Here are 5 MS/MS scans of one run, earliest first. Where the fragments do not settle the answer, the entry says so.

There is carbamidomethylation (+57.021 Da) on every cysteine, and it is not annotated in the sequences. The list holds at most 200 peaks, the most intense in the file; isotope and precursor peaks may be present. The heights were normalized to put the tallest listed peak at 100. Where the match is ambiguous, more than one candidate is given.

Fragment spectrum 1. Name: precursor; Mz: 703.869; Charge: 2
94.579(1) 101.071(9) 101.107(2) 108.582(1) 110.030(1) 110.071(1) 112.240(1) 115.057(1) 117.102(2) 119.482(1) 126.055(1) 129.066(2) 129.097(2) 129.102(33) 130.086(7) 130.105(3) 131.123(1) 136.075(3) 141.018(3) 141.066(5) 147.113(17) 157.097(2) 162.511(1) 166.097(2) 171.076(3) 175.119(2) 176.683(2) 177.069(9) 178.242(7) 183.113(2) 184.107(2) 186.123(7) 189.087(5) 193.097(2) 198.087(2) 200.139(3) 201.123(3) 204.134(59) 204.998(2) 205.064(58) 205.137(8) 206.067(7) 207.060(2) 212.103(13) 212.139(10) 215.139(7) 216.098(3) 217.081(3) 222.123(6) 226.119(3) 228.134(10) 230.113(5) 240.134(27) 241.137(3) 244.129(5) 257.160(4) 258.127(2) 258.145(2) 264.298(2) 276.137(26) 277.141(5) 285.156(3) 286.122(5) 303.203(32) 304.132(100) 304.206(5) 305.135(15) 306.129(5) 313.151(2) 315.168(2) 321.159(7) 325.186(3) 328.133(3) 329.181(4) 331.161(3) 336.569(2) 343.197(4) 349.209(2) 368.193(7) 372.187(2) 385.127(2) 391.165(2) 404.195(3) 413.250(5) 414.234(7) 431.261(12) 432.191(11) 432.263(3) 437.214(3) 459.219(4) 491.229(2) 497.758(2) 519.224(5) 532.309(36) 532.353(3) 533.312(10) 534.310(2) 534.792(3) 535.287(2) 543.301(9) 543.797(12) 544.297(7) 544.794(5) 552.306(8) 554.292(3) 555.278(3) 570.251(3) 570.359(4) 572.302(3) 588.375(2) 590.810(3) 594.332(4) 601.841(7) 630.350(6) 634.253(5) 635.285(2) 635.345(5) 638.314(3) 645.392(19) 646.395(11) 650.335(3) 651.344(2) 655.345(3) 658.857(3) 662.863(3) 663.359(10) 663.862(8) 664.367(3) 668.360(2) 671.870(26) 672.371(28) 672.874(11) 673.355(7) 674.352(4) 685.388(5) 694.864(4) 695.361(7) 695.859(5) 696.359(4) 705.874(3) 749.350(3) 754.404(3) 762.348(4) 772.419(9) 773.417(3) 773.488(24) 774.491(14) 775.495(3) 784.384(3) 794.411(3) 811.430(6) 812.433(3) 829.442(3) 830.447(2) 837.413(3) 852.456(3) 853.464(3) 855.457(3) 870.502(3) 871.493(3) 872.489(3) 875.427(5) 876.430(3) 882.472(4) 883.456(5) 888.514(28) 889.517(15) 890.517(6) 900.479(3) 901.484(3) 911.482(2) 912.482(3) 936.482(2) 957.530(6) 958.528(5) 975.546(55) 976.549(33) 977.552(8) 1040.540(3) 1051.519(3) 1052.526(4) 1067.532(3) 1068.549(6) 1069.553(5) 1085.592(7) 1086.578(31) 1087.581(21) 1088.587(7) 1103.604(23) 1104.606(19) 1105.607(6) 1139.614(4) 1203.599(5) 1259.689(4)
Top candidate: M(+15.99)GVQSN(+0.98)KITQVGK
ID confidence: very strong, 99%
Alternatives: nothing close
Modifications: oxidation on M1 and deamidation on N6
Elemental formula: C58H103N17O21S
Calculated monoisotopic mass: 1405.7235 Da
Precursor neutral mass: 1405.723 Da
Residues the ladder does not order: none
Explained peaks:
- 101.071: Q immonium
- 101.107: K immonium
- 129.102: y1-H2O
- 130.086: y1-NH3
- 130.105: y1-H2O iso1
- 141.066: b2-CH4SO
- 147.113: y1
- 157.097: int. GV
- 177.069: a2
- 186.123: y2-H2O
- 198.087: int. QS-H2O
- 200.139: int. VQ-CO
- 204.134: y2
- 205.064: b2
- 205.137: y2 iso1
- 206.067: b2 iso1
- 212.103: int. TQ-H2O
- 215.139: int. IT
- 216.098: int. QS
- 228.134: int. VQ
- 230.113: int. TQ
- 240.134: b3-CH4SO
- 241.137: b3-CH4SO iso1
- 244.129: int. N(+0.98)K
- 276.137: a3
- 277.141: a3 iso1
- 285.156: int. GVQ
- 286.122: b3-H2O
- 303.203: y3
- 304.132: b3
- 304.206: y3 iso1
- 305.135: b3 iso1
- 313.151: int. SN(+0.98)K-H2O
- 315.168: int. VQS
- 325.186: int. ITQ-H2O
- 329.181: int. TQV
- 331.161: int. SN(+0.98)K
- 343.197: int. ITQ
- 368.193: b4-CH4SO
- 372.187: int. GVQS
- 404.195: a4
- 413.250: y4-H2O
- 414.234: y4-NH3
- 431.261: y4
- 432.191: b4
- 432.263: y4 iso1
- 459.219: int. QSN(+0.98)K
- 491.229: a5
- 519.224: b5
- 532.309: y5
- 533.312: y5 iso1
- 543.301: y10-H2O 2+
- 543.797: y10-NH3 2+
- 544.297: y10-NH3 2+ iso1
- 552.306: y10 2+
- 570.251: b6-CH4SO
- 601.841: y11 2+
- 630.350: y12 2+
- 634.253: b6
- 645.392: y6
- 646.395: y6 iso1
- 671.870: precursor-CH4SO 2+
- 672.371: precursor-CH4SO 2+ iso1
- 672.874: precursor-CH4SO 2+ iso2
- 694.864: precursor-H2O 2+
- 695.361: precursor-NH3 2+
- 695.859: precursor-NH3 2+ iso1
- 696.359: precursor-NH3 2+ iso2
- 762.348: b7
- 773.488: y7
- 774.491: y7 iso1
- 775.495: y7 iso2
- 811.430: b8-CH4SO
- 812.433: b8-CH4SO iso1
- 870.502: y8-H2O
- 871.493: y8-NH3
- 872.489: y8-NH3 iso1
- 875.427: b8
- 876.430: b8 iso1
- 888.514: y8
- 889.517: y8 iso1
- 890.517: y8 iso2
- 912.482: b9-CH4SO
- 957.530: y9-H2O
- 958.528: y9-H2O iso1
- 975.546: y9
- 976.549: y9 iso1
- 977.552: y9 iso2
- 1040.540: b10-CH4SO
- 1085.592: y10-H2O
- 1086.578: y10-NH3
- 1087.581: y10-NH3 iso1
- 1088.587: y10-NH3 iso2
- 1103.604: y10
- 1104.606: y10 iso1
- 1105.607: y10 iso2
- 1203.599: b11
- 1259.689: y12

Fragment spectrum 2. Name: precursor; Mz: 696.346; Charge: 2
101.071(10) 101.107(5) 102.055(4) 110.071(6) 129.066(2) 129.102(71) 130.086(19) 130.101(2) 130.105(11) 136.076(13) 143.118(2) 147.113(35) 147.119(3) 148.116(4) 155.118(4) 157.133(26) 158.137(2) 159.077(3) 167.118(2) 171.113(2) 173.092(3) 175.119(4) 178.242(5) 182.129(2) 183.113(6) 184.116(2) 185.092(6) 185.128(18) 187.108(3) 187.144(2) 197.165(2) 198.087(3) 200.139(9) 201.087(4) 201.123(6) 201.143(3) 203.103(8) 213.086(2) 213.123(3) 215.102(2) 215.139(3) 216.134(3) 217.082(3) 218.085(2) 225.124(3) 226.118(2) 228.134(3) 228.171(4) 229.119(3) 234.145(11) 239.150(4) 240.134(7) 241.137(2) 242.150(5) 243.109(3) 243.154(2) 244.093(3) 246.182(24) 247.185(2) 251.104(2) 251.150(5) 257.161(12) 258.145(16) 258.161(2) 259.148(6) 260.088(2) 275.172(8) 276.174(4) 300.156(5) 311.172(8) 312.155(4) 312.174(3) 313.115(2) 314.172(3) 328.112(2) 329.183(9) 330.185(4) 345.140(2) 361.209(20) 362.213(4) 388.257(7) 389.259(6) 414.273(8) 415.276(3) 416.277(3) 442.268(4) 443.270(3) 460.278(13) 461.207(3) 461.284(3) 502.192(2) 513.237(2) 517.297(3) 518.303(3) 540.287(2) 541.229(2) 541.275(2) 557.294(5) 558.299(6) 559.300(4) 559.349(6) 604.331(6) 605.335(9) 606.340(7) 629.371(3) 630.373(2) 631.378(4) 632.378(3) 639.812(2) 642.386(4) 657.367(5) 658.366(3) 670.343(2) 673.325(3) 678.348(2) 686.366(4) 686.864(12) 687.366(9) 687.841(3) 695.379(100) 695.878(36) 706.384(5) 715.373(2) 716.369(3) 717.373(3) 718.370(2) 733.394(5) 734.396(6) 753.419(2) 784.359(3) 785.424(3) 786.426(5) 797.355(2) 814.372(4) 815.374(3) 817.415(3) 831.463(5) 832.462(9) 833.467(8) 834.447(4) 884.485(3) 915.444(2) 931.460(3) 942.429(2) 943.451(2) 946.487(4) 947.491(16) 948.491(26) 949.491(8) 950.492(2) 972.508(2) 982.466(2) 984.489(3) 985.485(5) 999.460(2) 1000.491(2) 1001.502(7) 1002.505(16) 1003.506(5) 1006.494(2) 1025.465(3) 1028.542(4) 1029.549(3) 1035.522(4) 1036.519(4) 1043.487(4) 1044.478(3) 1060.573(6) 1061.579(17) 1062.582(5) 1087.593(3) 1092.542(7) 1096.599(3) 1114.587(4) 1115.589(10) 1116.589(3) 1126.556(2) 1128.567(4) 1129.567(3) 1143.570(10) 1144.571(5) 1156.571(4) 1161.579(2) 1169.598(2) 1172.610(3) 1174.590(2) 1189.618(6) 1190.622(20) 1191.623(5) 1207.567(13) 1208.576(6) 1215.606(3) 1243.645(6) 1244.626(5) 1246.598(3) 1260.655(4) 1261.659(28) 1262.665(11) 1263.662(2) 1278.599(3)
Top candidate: LAN(+0.98)GSNQM(+15.99)VVDVK
ID confidence: very strong, 99%
Alternatives: nothing close
Modifications: deamidation on N3 and oxidation on M8
Elemental formula: C57H98N16O22S
Calculated monoisotopic mass: 1390.6762 Da
Precursor neutral mass: 1390.677 Da
Residues the ladder does not order: none
Explained peaks:
- 101.071: Q immonium
- 101.107: K immonium
- 129.102: y1-H2O
- 130.086: y1-NH3
- 130.105: y1-H2O iso1
- 147.113: y1
- 148.116: y1 iso1
- 157.133: a2
- 158.137: a2 iso1
- 167.118: b2-H2O
- 185.128: b2
- 228.171: y2-H2O
- 244.093: int. AN(+0.98)G
- 246.182: y2
- 247.185: y2 iso1
- 260.088: int. N(+0.98)GS
- 300.156: b3
- 314.172: int. VVD
- 361.209: y3
- 362.213: y3 iso1
- 442.268: y4-H2O
- 460.278: y4
- 461.207: int. M(+15.99)VVD
- 461.284: y4 iso1
- 541.229: b6-NH3
- 559.349: y5
- 639.812: y12 2+
- 642.386: y6-CH4SO
- 687.841: precursor-NH3 2+
- 706.384: y6
- 817.415: y7-NH3
- 834.447: y7
- 884.485: y8-CH4SO
- 931.460: y8-NH3
- 948.491: y8
- 949.491: y8 iso1
- 950.492: y8 iso2
- 1028.542: y10-CH4SO
- 1029.549: y10-CH4SO iso1
- 1035.522: y9
- 1036.519: y9 iso1
- 1092.542: y10
- 1143.570: y11-CH4SO
- 1144.571: y11-CH4SO iso1
- 1207.567: y11
- 1208.576: y11 iso1
- 1278.599: y12

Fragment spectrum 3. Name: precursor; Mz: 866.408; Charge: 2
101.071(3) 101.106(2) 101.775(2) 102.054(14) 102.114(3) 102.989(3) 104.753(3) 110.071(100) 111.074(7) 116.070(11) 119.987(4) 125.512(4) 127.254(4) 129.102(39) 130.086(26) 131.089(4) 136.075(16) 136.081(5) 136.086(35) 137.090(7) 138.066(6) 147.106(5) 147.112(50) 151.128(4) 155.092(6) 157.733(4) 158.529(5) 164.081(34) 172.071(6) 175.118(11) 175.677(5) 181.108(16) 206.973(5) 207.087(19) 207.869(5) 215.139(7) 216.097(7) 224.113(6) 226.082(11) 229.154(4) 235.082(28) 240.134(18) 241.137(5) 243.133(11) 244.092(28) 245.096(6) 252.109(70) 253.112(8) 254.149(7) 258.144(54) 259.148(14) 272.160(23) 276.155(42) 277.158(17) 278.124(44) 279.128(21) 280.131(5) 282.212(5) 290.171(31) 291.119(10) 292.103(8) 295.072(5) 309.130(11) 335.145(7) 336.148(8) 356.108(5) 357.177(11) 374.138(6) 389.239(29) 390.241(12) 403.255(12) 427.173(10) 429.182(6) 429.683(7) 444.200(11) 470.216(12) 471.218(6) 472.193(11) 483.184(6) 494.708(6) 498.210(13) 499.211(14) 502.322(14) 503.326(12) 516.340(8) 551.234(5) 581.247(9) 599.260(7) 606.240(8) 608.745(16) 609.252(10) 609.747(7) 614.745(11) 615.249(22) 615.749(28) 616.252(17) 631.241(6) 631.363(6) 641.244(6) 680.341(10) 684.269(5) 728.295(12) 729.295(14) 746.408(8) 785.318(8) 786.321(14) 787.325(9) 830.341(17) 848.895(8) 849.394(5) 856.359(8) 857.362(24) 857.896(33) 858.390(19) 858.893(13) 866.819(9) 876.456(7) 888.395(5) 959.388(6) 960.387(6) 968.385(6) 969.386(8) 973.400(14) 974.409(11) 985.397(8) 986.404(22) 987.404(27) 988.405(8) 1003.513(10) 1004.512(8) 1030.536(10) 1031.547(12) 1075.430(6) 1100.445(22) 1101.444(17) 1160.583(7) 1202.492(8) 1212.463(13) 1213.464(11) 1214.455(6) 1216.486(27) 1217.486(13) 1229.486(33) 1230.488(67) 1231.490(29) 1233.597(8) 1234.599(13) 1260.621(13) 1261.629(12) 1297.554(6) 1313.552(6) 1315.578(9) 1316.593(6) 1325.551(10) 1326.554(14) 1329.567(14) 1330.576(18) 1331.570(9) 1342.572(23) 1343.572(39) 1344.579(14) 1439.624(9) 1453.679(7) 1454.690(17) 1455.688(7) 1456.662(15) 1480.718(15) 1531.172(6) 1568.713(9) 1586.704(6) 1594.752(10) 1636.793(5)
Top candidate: HNGYTEGAE(+14.02)NE(+14.02)LIEK
ID confidence: moderate, 75%
Alternatives: HNGYTEGAE(+14.02)NELIE(+14.02)K (very weak, 5%)
The peaks do not settle the modification site.
Precursor neutral mass: 1730.801 Da
Explained peaks for the leading candidate:
- 101.106: K immonium
- 102.054: E immonium
- 110.071: H immonium
- 111.074: H immonium iso1
- 129.102: y1-H2O
- 130.086: y1-NH3
- 131.089: y1-NH3 iso1
- 136.075: Y immonium
- 147.112: y1
- 172.071: int. NG
- 215.139: int. IE-CO
- 224.113: a2
- 235.082: b2-NH3
- 243.133: int. IE
- 252.109: b2
- 253.112: b2 iso1
- 258.144: y2-H2O
- 259.148: y2-H2O iso1
- 276.155: y2
- 277.158: y2 iso1
- 291.119: b3-H2O
- 292.103: b3-NH3
- 309.130: b3
- 389.239: y3
- 390.241: y3 iso1
- 444.200: a4
- 472.193: b4
- 502.322: y4
- 615.749: b11 2+
- 616.252: b11 2+ iso1
- 684.269: b6-H2O
- 830.341: b8
- 857.896: precursor-NH3 2+
- 973.400: b9
- 974.409: b9 iso1
- 1030.536: y9
- 1031.547: y9 iso1
- 1230.488: b11
- 1231.490: b11 iso1
- 1260.621: y11
- 1261.629: y11 iso1
- 1315.578: a12
- 1316.593: a12 iso1
- 1326.554: b12-NH3
- 1343.572: b12
- 1344.579: b12 iso1
- 1439.624: b13-NH3
- 1456.662: b13
- 1480.718: y13
- 1594.752: y14

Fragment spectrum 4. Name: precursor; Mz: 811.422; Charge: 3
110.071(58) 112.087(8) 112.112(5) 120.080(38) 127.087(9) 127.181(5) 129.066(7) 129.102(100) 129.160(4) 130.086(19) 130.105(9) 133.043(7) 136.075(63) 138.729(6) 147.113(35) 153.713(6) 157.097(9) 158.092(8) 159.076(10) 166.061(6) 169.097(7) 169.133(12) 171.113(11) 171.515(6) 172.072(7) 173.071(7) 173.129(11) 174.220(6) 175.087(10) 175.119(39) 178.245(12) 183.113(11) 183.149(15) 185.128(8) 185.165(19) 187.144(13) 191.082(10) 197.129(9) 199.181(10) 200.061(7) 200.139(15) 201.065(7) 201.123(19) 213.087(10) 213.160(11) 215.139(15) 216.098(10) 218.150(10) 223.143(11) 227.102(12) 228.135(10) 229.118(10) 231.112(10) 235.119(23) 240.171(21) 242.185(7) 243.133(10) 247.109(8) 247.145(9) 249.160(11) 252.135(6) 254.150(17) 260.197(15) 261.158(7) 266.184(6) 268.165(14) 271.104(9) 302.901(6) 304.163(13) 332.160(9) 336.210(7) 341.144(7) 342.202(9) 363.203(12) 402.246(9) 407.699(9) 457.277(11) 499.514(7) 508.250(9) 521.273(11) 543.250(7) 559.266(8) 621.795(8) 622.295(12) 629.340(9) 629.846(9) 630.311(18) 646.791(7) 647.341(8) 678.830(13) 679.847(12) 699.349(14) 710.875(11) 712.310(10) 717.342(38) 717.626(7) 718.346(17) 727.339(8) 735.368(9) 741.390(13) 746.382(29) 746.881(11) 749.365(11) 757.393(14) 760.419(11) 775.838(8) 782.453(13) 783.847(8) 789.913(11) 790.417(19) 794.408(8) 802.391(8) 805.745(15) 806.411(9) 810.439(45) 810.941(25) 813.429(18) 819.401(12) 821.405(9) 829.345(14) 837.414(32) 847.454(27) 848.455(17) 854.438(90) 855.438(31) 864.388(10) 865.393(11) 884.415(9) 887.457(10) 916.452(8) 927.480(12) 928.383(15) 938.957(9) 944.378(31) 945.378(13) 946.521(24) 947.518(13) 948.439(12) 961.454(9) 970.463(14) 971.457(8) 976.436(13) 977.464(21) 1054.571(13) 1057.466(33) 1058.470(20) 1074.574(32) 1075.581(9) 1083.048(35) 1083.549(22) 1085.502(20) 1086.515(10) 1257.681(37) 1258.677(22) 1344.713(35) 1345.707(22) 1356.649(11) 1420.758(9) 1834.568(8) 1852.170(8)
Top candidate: (+26.02)-QLSLDRDPHGNVQVSLIETER
ID confidence: strong, 85%
Alternatives: nothing close
Modifications: an acetaldehyde adduct on the N-terminus
Calculated monoisotopic mass: 2431.2455 Da
Source protein: Pyrophosphate--fructose 6-phosphate 1-phosphotransferase (pfp, A0A2M8TLD3)
Precursor neutral mass: 2431.244 Da
Residues the ladder does not order: Q1-L2, S3-D7, G10-N11, I17-T19
Explained peaks:
- 110.071: H immonium
- 112.087: R-NH3 immonium
- 127.087: a1
- 158.092: y1-NH3
- 175.119: y1
- 240.171: a2
- 268.165: b2
- 304.163: y2
- 621.795: b11-NH3 2+
- 622.295: b11-NH3 2+ iso1
- 630.311: b11 2+
- 647.341: y5
- 679.847: b12 2+
- 735.368: b13-NH3 2+
- 741.390: y13 2+
- 760.419: y6
- 789.913: y14 2+
- 790.417: y14 2+ iso1
- 805.745: precursor-NH3 3+
- 837.414: b7-NH3
- 847.454: y7
- 848.455: y7 iso1
- 854.438: b7
- 855.438: b7 iso1
- 946.521: y8
- 947.518: y8 iso1
- 1074.574: y9
- 1075.581: y9 iso1
- 1083.048: y19 2+
- 1083.549: y19 2+ iso1
- 1344.713: y12
- 1345.707: y12 iso1

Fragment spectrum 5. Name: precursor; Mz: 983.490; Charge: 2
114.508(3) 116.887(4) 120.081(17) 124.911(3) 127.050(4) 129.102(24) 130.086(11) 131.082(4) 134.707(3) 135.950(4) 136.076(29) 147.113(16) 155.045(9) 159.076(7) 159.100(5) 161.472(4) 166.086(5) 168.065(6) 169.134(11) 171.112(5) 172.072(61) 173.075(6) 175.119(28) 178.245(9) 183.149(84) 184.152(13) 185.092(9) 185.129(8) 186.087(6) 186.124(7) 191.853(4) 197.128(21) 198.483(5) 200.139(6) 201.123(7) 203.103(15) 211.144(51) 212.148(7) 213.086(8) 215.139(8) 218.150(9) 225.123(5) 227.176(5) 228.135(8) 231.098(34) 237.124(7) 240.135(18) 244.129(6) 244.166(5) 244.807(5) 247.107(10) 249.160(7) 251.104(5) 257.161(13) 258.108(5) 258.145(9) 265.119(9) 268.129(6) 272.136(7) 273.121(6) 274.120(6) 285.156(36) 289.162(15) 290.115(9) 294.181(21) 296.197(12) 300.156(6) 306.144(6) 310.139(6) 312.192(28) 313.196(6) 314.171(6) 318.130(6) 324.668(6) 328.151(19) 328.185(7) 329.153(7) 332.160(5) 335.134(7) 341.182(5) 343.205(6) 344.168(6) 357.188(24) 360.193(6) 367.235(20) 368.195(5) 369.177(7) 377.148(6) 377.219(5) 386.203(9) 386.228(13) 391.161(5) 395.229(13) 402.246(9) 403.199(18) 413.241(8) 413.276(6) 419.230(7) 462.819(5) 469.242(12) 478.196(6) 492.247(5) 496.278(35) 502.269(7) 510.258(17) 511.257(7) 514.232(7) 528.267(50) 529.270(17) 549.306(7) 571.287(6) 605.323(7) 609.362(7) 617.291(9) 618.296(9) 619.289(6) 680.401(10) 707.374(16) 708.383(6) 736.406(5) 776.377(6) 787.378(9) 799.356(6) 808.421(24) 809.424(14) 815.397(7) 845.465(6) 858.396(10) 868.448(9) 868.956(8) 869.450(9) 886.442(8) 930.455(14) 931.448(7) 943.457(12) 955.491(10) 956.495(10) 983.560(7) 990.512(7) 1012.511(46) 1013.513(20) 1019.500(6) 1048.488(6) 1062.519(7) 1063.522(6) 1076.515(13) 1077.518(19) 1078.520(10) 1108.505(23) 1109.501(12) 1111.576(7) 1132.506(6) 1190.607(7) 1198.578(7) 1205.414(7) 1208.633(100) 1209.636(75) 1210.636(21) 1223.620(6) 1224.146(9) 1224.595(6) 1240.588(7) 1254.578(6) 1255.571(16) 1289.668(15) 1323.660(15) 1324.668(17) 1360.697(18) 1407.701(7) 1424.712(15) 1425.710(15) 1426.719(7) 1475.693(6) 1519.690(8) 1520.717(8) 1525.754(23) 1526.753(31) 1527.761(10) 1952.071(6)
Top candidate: TEPITTDPVGFTSAW(+31.99)LAK
ID confidence: strong, 85%
Alternatives: nothing close
Modifications: dioxidation on W15
Elemental formula: C89H136N20O30
Calculated monoisotopic mass: 1964.9731 Da
Precursor neutral mass: 1964.965 Da
Residues the ladder does not order: T1-E2, S13-A14, W15-L16
Explained peaks:
- 120.081: F immonium
- 129.102: y1-H2O
- 130.086: y1-NH3
- 147.113: y1
- 200.139: y2-H2O
- 201.123: y2-NH3
- 203.103: a2
- 213.086: b2-H2O
- 218.150: y2
- 231.098: b2
- 294.181: int. PIT-H2O
- 300.156: a3
- 306.144: int. GFT
- 310.139: b3-H2O
- 312.192: int. PIT
- 313.196: int. PIT iso1
- 318.130: int. TTD
- 328.151: b3
- 329.153: b3 iso1
- 369.177: int. DPVG
- 377.148: int. SAW(+31.99)
- 403.199: int. AW(+31.99)L
- 413.241: int. PITT
- 478.196: int. TSAW(+31.99)
- 502.269: int. PVGFT
- 528.267: int. PITTD
- 529.270: int. PITTD iso1
- 549.306: y4
- 707.374: y6
- 708.383: y6 iso1
- 808.421: y7
- 809.424: y7 iso1
- 868.448: y16 2+
- 868.956: y16 2+ iso1
- 869.450: y16 2+ iso2
- 955.491: y8
- 956.495: y8 iso1
- 1012.511: y9
- 1013.513: y9 iso1
- 1111.576: y10
- 1208.633: y11
- 1209.636: y11 iso1
- 1210.636: y11 iso2
- 1323.660: y12
- 1324.668: y12 iso1
- 1424.712: y13
- 1425.710: y13 iso1
- 1426.719: y13 iso2
- 1525.754: y14
- 1526.753: y14 iso1
- 1527.761: y14 iso2

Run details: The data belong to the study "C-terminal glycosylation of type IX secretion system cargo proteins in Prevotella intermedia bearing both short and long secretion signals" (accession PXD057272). Sample from Prevotella intermedia ATCC 25611 = DSM 20706. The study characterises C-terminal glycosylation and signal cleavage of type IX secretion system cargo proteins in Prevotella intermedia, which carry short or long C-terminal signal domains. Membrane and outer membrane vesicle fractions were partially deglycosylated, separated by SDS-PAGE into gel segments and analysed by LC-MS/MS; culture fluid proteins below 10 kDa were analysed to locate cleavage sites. Conditions of this sample: strain: ATCC 25611; medium: brain-heart infusion and tryptic soy broth with hemin, vitamin K and cysteine; time: 24 h growth. Protein digestion was performed with trypsin. What were the spectra measured on? Orbitrap Fusion Lumos.